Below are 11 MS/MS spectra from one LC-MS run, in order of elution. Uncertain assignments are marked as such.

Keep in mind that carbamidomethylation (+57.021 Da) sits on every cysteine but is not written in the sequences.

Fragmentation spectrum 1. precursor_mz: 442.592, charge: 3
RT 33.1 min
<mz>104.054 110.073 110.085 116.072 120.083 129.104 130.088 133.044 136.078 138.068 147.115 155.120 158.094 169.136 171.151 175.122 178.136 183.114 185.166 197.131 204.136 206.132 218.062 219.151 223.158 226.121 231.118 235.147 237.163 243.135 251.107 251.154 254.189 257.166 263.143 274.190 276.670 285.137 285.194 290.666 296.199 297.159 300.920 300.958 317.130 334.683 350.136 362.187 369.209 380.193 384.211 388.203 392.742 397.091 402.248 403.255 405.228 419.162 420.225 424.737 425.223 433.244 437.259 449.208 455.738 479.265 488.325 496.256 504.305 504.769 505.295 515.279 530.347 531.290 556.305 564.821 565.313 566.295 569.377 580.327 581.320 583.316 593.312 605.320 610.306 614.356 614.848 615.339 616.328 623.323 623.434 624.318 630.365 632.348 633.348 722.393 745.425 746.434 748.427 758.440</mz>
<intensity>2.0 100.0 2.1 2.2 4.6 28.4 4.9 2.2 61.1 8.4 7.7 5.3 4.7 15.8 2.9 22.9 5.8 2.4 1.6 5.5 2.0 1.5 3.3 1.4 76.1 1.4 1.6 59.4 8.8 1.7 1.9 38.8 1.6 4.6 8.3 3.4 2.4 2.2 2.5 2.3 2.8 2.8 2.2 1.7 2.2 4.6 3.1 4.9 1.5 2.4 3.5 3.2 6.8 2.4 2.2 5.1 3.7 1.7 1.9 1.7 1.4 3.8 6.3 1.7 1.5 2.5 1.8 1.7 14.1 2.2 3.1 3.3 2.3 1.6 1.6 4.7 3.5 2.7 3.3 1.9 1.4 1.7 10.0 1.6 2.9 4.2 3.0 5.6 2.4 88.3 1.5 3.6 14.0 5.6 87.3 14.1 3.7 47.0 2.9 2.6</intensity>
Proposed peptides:
* PVVFHINENKK as its M+1 isotope - very low
Interpreted peaks:
imm. H	110.073
y5 iso1	633.348
y6 iso1	746.434
y1-H2O	129.104
a2	169.136
y1	147.115
y5	632.348
b2	197.131
y1-NH3	130.088
y9^2	564.821
imm. F	120.083
y10^2	614.356
y6	745.425
y8^2	515.279
b3	296.199
b5^2	290.666
b5	580.327
y9-NH3^2	556.305
b10-NH3^2	581.320

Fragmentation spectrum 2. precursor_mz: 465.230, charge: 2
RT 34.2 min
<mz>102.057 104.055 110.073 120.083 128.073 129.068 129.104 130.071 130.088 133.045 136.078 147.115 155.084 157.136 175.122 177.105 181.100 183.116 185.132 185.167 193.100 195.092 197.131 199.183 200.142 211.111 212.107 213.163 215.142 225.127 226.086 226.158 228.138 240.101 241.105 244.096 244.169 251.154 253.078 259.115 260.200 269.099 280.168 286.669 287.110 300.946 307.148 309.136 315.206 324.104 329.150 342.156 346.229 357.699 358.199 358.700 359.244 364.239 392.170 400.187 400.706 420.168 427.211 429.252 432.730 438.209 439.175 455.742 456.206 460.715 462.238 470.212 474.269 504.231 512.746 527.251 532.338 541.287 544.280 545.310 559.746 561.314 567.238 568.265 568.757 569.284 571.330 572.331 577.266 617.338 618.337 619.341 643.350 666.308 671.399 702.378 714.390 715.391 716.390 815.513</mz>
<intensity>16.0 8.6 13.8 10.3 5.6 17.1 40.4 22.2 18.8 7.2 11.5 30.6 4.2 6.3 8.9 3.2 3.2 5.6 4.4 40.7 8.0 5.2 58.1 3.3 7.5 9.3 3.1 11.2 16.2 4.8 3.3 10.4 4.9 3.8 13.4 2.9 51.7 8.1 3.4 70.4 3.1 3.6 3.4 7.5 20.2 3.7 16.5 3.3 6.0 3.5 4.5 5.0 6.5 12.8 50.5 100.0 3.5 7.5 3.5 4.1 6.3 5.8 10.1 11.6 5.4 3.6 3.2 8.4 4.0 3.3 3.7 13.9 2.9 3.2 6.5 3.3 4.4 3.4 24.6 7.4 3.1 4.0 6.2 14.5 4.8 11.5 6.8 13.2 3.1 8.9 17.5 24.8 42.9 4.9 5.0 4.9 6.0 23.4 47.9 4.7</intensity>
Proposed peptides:
* [+26.0157]-EMVDNAPK - high
Interpreted peaks:
a2	259.115
y2	244.169
y6	643.350
y1-H2O	129.104
y1	147.115
y5	544.280
b2	287.110
y1-NH3	130.088
imm. E	102.057
y4	429.252
y2-H2O	226.158
imm. M	104.055
y3	315.206
a1	128.073
int(VDN)	329.150
int(VDNA)	400.187
b2-H2O	269.099
y5-NH3	527.251

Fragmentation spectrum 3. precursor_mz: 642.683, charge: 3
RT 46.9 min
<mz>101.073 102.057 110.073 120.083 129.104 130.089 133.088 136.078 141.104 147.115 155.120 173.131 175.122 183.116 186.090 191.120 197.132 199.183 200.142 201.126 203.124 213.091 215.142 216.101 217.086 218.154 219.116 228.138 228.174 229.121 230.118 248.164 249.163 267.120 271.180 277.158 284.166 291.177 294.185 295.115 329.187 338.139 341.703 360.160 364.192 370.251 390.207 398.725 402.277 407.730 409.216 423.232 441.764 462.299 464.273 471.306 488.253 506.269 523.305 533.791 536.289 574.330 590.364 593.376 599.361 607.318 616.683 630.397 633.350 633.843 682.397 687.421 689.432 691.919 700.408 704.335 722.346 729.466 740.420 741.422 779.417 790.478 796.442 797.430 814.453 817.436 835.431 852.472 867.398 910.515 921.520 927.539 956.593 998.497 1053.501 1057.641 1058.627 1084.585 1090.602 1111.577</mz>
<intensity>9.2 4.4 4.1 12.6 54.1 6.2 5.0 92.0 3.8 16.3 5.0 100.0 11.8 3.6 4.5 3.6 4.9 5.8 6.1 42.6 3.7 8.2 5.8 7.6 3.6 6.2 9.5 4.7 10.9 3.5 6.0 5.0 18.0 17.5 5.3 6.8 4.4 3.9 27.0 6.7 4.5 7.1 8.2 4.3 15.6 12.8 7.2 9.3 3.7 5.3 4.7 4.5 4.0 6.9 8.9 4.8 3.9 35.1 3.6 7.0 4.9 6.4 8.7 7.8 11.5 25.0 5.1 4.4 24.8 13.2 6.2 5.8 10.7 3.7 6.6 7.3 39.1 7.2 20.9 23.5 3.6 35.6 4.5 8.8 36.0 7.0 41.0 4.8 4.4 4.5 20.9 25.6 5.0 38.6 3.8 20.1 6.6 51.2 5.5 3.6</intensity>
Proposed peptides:
* KQITQTNIYLDTPDFK as its M+1 isotope - very high
Interpreted peaks:
imm. Y	136.078
y1-H2O	129.104
y7	835.431
y6	722.346
y8	998.497
b7	814.453
y4	506.269
y2	294.185
b8	927.539
y5	607.318
y1	147.115
b3	370.251
imm. F	120.083
b5	599.361
b7-H2O^2	398.725
imm. Q	101.073
b8^2	464.273
b7-NH3	797.430
b6-H2O^2	341.703
y6-H2O	704.335
y2-NH3	277.158
b6	700.408
b6-H2O	682.397
y1-NH3	130.089
b9	1090.602
b7^2	407.730
y3	409.216
b8-NH3	910.515
b7-H2O	796.442
int(TNI)	329.187
int(PDF)	360.160
y4-H2O	488.253
b5-H2O^2	291.177
y9	1111.577

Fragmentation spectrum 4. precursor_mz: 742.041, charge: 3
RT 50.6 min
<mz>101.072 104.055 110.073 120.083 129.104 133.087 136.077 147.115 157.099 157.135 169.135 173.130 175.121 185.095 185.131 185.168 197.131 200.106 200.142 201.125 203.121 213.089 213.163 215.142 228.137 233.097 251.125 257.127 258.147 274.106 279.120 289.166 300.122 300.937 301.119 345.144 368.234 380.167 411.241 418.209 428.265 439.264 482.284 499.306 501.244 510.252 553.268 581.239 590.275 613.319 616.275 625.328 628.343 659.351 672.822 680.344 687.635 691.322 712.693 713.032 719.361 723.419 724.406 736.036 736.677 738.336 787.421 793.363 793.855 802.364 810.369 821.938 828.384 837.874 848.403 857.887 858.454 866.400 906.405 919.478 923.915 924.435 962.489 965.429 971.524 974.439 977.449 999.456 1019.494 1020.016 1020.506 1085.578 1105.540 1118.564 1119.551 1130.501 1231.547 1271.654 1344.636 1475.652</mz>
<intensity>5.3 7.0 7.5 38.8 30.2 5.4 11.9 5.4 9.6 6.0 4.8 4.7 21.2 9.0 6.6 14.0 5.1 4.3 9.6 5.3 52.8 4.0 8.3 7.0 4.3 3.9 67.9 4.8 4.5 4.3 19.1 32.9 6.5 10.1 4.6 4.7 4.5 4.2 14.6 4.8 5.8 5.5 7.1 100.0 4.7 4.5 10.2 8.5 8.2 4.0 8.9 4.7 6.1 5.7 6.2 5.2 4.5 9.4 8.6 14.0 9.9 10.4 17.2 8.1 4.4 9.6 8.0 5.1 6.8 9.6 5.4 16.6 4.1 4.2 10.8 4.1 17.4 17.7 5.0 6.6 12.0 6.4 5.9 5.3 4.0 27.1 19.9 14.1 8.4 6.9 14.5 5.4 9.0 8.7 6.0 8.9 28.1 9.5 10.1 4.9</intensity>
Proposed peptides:
* SPDSGHPVELVKEESYFFR as its M+1 isotope - very high
Interpreted peaks:
imm. F	120.083
y1	175.121
y7	977.449
y13^2	821.938
b10 iso1	1020.506
y18^3 iso1	713.032
imm. Y	136.077
y6	848.403
y5	719.361
a2	157.099
y8	1105.540
b2	185.095
b11	1118.564
y18^3	712.693
b6	581.239
b10	1019.494
parent-NH3^3	736.036
imm. H	110.073
y17^2	1020.016
b3	300.122
y16^2	962.489
y10^2	659.351
int(PVEL)	439.264
y17^3	680.344
b9	906.405
b10-H2O^2	501.244
b10^2	510.252

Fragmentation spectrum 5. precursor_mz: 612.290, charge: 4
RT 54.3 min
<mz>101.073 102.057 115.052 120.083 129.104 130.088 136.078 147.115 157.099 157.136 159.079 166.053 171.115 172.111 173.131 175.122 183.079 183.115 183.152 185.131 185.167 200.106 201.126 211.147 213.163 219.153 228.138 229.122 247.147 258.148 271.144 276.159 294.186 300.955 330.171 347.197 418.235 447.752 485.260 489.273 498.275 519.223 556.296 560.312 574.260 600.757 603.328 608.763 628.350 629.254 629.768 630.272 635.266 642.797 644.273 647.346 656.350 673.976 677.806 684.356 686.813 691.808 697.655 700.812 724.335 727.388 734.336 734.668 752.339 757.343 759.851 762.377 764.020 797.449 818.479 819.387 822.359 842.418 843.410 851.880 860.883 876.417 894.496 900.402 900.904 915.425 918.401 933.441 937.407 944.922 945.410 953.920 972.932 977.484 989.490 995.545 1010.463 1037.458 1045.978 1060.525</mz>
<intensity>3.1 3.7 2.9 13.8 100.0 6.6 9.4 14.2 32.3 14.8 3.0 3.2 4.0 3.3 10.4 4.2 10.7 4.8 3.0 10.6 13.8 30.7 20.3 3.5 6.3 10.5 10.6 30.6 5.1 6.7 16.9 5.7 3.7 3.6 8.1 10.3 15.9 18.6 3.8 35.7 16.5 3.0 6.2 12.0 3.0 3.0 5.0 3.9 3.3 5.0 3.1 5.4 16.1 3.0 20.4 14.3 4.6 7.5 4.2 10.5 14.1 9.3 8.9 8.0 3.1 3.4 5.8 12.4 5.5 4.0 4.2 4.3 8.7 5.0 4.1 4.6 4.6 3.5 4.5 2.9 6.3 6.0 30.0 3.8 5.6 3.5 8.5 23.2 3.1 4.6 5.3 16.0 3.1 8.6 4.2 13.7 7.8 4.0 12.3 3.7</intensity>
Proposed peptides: unassigned

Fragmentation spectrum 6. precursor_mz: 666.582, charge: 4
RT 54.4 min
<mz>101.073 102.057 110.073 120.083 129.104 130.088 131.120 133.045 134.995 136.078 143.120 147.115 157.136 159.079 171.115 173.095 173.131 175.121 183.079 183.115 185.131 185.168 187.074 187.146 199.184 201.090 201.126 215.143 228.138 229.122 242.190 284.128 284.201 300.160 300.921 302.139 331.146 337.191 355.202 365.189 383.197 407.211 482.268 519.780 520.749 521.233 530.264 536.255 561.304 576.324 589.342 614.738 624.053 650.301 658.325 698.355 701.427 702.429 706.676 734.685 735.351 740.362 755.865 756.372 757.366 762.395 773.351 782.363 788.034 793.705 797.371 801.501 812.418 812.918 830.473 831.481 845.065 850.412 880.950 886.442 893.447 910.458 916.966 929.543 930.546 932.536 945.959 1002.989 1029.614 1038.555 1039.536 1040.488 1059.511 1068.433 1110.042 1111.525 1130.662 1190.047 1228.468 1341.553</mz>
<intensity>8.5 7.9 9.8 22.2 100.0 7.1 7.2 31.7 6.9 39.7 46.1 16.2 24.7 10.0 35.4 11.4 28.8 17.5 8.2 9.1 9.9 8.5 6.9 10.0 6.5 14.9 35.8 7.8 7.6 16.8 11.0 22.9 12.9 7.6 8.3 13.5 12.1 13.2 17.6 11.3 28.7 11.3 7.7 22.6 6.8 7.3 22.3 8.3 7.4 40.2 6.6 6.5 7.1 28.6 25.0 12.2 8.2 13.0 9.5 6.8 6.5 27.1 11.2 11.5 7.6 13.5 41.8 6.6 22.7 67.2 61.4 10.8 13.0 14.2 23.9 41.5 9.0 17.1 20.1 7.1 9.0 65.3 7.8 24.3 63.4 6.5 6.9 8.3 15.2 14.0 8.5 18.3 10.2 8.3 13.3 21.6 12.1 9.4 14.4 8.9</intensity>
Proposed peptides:
* LGICTNNEHIDEDIKLFNETMR as its M+1 isotope - very high
Interpreted peaks:
y19^3	793.705
y7	910.458
y6	797.371
a2	143.120
y9^2	576.324
b2	171.115
imm. C(cam)	133.045
y5	650.301
y18^3	740.362
y8^2	519.780
imm. F	120.083
y14^2	880.950
y1	175.121
y21^3	850.412
y13^2 iso1	812.918
y8	1038.555
y18^2	1110.042
y13^2	812.418
b3	284.201
y11^2	698.355
int(GIC)	331.146
y12^2 iso1	756.372
y3	407.211
y12^2	755.865
y17^2	1059.511
imm. H	110.073
y17^3	706.676
y19^2	1190.047
y4	536.255
imm. E	102.057

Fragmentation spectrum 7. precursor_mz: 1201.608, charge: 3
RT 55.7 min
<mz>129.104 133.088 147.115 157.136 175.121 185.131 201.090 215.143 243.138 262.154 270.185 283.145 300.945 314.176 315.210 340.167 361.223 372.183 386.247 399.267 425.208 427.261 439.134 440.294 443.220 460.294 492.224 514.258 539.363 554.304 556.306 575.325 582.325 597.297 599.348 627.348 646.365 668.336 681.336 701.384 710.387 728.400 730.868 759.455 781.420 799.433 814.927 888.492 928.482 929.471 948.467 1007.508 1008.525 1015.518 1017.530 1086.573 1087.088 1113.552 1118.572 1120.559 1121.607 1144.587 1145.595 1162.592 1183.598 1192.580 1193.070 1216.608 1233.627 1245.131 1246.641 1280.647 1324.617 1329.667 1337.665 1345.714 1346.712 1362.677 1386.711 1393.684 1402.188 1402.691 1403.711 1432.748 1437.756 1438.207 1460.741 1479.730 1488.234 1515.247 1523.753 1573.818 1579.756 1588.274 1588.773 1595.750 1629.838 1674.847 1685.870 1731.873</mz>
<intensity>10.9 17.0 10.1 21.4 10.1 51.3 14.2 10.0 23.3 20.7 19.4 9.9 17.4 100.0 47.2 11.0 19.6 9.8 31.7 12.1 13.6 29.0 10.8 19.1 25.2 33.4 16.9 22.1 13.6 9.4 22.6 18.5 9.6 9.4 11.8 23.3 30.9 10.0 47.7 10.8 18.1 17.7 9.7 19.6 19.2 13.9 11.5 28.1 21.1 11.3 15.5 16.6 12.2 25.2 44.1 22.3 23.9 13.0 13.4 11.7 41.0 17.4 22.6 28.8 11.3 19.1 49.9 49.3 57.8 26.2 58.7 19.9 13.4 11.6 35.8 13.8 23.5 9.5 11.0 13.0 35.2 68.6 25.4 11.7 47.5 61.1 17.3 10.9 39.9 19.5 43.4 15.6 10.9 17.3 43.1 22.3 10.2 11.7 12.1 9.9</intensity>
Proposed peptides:
* LAELEATAENASDDNRLVQESVTQEEIADVVSR as its M+1 isotope - very high
Interpreted peaks:
b3	314.176
y25^2 iso1	1402.691
y11	1246.641
b2	185.131
y9	1017.530
y28^2	1523.753
y29^2 iso1	1588.773
y27^2	1488.234
y24^2	1337.665
y25^2	1402.188
y4	460.294
y6	646.365
b4	427.261
y8	888.492
y22^2	1245.131
int(AELE)	443.220
y12 iso1	1346.712
int(EL)	243.138
b6	627.348
y10	1145.595
b5	556.306
y19^2	1086.573
a2	157.136
b9	928.482
y2	262.154
y23^2	1280.647
y3	361.223
y28-NH3^2	1515.247
b8-H2O	781.420
y5	575.325
b7-H2O	710.387
y29^2	1588.274
b18-NH3^2	948.467
int(AE)	201.090
b8	799.433
y12	1345.714
b11	1113.552
y25-NH3^2	1393.684
a4	399.267
a6	599.348
y13	1432.748
y29-NH3^2	1579.756
y27-NH3^2	1479.730
y1	175.121
int(EL-CO)	215.143
int(ELE)	372.183

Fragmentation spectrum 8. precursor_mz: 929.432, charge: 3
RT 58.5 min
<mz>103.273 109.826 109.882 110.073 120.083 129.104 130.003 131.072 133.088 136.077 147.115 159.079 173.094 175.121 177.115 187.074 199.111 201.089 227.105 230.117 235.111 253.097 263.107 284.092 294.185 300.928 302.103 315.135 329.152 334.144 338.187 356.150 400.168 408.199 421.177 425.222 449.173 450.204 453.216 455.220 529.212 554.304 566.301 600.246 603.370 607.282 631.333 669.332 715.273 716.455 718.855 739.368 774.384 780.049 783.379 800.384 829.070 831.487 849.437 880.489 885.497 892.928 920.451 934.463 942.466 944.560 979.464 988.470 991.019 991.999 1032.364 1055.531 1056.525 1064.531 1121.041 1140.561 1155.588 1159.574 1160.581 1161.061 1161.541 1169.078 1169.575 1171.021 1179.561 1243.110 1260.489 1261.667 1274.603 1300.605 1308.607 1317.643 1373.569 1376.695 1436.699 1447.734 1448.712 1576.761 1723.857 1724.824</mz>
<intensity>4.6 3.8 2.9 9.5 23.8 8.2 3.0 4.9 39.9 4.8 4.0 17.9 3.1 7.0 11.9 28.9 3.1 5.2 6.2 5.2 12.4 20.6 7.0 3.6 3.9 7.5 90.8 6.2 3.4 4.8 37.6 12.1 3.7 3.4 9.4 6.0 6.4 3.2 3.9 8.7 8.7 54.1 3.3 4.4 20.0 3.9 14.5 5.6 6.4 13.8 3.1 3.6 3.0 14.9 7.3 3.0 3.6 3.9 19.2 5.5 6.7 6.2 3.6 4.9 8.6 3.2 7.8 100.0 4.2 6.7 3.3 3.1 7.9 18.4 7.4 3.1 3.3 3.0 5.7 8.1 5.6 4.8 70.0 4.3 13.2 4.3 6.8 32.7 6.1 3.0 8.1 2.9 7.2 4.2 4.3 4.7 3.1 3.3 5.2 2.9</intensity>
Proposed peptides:
* DADFPEEVVNAYKEN[+0.9840]GGTPWLDYR - very high
Interpreted peaks:
b3	302.103
y20^2	1169.575
y2	338.187
b2	187.074
imm. F	120.083
y6	849.437
y9	1064.531
a2	159.079
y10	1179.561
int(AY)	235.111
int(PEE)	356.150
a4	421.177
int(PEEV)	455.220
y16^2	942.466
y11	1308.607
y20-NH3^2	1161.061
y18^2	1056.525
y19^2	1121.041
int(DF)	263.107
y1	175.121
y17^2	991.999
b4	449.173
int(PE)	227.105
y15^2	892.928
y6^2	425.222
y10-H2O	1161.541
imm. Y	136.077
int(ADF)	334.144
y21^2	1243.110
y12	1436.699
y3	453.216
y21^3	829.070
b3-H2O	284.092
y4	566.301
int(TP)	199.111
y12^2	718.855
y13^2	800.384

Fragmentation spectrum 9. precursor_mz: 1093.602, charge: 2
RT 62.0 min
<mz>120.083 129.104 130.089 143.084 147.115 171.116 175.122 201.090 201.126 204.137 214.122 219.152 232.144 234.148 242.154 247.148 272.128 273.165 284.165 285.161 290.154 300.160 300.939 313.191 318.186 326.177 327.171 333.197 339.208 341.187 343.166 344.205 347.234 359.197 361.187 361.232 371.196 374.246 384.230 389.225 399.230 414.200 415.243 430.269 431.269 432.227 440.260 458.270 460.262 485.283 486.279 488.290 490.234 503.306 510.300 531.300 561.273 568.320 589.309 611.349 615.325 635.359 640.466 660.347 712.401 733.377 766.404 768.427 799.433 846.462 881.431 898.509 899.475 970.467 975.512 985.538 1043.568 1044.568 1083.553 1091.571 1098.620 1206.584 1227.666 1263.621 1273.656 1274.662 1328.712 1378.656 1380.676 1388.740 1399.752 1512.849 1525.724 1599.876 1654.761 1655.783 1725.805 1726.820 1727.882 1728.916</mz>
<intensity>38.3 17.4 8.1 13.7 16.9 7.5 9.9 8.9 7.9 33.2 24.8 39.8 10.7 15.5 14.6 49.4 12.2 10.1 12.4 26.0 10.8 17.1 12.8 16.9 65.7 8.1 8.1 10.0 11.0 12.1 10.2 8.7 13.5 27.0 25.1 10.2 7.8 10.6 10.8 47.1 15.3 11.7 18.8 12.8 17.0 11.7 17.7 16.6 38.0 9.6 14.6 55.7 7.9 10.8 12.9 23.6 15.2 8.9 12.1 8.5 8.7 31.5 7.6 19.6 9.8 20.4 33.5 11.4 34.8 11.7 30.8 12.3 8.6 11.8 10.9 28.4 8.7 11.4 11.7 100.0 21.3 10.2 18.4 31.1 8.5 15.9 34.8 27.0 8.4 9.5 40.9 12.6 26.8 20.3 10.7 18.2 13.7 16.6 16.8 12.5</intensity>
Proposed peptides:
* TSIGVQSLATELSVSTTYLSK as its M+1 isotope - very high
Interpreted peaks:
y13	1399.752
y7	799.433
y12	1328.712
y9	985.538
b4	359.197
int(GVQ)	285.161
y10	1098.620
y15	1599.876
y11	1227.666
b5-H2O	440.260
y1-H2O	129.104
y1	147.115
b5	458.270
y2	234.148
y3	347.234
y4	510.300
a5	430.269
y14	1512.849
b3-H2O	284.165
y8	898.509
b4-H2O	341.187
y6	712.401
b6-H2O	568.320
y5	611.349
y1-NH3	130.089

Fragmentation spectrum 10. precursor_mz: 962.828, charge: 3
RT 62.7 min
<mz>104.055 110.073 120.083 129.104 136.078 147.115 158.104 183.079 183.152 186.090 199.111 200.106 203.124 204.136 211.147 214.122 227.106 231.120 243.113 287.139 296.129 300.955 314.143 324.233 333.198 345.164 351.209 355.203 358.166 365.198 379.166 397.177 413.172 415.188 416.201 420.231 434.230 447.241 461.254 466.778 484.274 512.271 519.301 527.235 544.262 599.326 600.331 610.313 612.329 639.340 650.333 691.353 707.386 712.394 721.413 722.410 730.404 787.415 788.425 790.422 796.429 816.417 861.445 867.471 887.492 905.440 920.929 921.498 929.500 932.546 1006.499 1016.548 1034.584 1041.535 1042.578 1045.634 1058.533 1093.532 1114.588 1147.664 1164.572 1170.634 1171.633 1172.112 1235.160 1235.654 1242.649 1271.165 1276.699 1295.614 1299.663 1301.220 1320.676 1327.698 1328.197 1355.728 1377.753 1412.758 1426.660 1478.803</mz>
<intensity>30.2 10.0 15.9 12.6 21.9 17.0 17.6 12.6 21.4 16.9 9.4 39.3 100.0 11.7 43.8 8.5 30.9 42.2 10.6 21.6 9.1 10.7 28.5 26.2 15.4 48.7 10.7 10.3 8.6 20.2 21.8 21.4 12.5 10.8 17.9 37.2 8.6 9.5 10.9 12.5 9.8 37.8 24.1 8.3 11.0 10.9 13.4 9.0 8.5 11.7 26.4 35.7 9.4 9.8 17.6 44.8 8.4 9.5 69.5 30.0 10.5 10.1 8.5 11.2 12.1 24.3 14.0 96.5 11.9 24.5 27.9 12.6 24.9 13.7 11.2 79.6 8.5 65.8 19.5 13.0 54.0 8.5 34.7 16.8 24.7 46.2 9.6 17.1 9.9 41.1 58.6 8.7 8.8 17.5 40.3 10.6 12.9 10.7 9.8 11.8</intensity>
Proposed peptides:
* INHFPIPLLPESTMMASTDVGDVSWK as its M+1 isotope - very high
Interpreted peaks:
b9	1045.634
y10	1093.532
y11	1164.572
b6	722.410
y12	1295.614
b4	512.271
y3	420.231
y6	691.353
imm. M	104.055
y7	790.422
y9	1006.499
int(IPL)	324.233
b8	932.546
y4	519.301
b3	365.198
b13-H2O^2	721.413
y1	147.115
imm. F	120.083
y2	333.198
y17^2	920.929
y1-H2O	129.104
b8^2	466.778
int(PEST)	415.188
imm. H	110.073
a4	484.274
y13	1426.660
b14-NH3^2	787.415
y24-H2O^2	1320.676
b15^2	861.445
b13^2	730.404

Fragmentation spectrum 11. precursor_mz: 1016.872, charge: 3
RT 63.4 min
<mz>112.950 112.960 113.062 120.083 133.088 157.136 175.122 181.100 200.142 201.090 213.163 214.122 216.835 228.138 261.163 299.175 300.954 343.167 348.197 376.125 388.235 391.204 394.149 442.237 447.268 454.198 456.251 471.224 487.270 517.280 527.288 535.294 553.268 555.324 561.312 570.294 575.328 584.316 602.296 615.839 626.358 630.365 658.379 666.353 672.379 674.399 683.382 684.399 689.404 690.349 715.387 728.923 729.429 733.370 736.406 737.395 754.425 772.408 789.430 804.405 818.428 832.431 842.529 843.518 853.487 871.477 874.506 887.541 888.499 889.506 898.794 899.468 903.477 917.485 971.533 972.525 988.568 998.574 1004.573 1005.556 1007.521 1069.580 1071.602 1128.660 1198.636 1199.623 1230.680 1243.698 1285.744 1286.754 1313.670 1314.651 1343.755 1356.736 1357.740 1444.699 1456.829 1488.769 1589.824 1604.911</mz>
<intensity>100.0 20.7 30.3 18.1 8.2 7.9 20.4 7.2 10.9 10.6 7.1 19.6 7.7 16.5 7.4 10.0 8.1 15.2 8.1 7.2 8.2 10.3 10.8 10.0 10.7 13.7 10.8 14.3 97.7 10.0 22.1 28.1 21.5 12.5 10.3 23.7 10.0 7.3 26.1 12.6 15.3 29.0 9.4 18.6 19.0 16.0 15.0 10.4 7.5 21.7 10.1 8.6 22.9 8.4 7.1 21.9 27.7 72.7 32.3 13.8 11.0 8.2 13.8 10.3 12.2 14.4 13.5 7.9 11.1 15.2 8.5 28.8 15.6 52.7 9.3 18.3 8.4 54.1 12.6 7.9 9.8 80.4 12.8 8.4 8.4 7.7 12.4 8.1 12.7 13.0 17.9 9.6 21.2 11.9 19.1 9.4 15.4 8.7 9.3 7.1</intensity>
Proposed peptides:
* VNIGAALIHDPEIIFMDEPTVGIDPQSR as its M+1 isotope - high
Interpreted peaks:
y4	487.270
y10	1069.580
y7	772.408
y10^2	535.294
y5	602.296
b14^2 iso1	729.429
b13	1343.755
y1	175.122
b2	214.122
b13^2	672.379
y9	972.525
imm. F	120.083
b14	1456.829
y8	871.477
b10	1004.573
b12^2	615.839
int(FMD)	394.149
y6	715.387
y13	1444.699
b14^2	728.923
y11	1198.636
int(MDE)	376.125

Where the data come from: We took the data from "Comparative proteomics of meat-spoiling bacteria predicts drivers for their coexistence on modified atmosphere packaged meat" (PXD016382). The sample: material: bacterial cells; medium: meat simulation medium; time: exponential growth phase. Protein digestion was performed with trypsin. Instrument: Q Exactive HF-X (fragmentation by HCD).